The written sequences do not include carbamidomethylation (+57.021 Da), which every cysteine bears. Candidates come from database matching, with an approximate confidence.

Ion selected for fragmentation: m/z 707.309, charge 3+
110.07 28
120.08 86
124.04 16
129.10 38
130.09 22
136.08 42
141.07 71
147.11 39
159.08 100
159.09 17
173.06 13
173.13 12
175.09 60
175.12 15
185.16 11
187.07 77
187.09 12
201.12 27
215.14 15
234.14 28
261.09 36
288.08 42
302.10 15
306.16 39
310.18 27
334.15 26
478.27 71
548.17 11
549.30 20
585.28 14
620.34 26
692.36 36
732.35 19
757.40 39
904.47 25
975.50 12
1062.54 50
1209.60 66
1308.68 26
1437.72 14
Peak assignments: 175.09 y1 +R, 288.08 a3, 549.30 a6, 120.08 immonium F, 159.08 immonium W
Leading candidate: EEGFGGIMVWSIDM[Oxidation]DDFR
P(correct): 0.30
Also possible: EEGFGGIM[Oxidation]VWSIDMDDFR, probability 0.15
The doubt is over which residue is modified.
Measured neutral mass: 2118.905 Da

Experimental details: Organisms in this study: Spodoptera frugiperda and Trichoplusia ni. Conditions of this sample: strain: Sf21; material: cells; extract: tryptic peptides, high pH reversed-phase prefractionated; method: MaxQuant Andromeda peak list, HCD FTMS. The protease here was trypsin. Low-resolution MS/MS; allow 0.5 m/z on fragment masses.